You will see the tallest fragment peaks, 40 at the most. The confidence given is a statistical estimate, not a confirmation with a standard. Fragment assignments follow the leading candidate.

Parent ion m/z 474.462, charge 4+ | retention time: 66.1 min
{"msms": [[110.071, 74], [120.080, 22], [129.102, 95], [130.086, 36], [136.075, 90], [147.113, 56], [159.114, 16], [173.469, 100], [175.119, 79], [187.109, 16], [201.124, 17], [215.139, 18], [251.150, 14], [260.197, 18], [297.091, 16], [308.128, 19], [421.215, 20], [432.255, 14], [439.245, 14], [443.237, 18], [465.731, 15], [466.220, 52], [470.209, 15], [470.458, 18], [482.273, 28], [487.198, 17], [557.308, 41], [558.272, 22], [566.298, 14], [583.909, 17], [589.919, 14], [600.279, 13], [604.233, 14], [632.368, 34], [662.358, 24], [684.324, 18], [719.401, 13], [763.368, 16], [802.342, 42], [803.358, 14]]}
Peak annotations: y1 at 147.113, y2 at 308.128, y3 at 421.215, y4 at 558.272, y12^2 at 802.342, y1-18 at 129.102, y1-17 at 130.086, b9-17^2 at 604.233, precursor-17^4 at 470.209, imm H at 110.071, imm Y at 136.075, precursor-17^4+i at 470.458
Match: KYC(cm)QRPC(cm)DNLHLC(cm)K
Reliability: 0.90
Other possibilities: none
Modified residues: carboxymethylation on C3, carboxymethylation on C7 and carboxymethylation on C13
Molecular formula: C78H123N23O26S3
Calculated mass: 1893.8172 Da
Explained intensity: 42%
Bond coverage: 5 of 13
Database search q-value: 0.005
Protein match: Zinc finger CCCH-type antiviral protein 1 (ZC3HAV1, Q7Z2W4)

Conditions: The sample analysed here came from Homo sapiens. Sample conditions: material: immortalized podocytes, streptavidin pulldown; treatment: BioID bait Rac1; genotype: wild type. The protein sample was treated with trypsin for digestion. Source instrument: Orbitrap Fusion.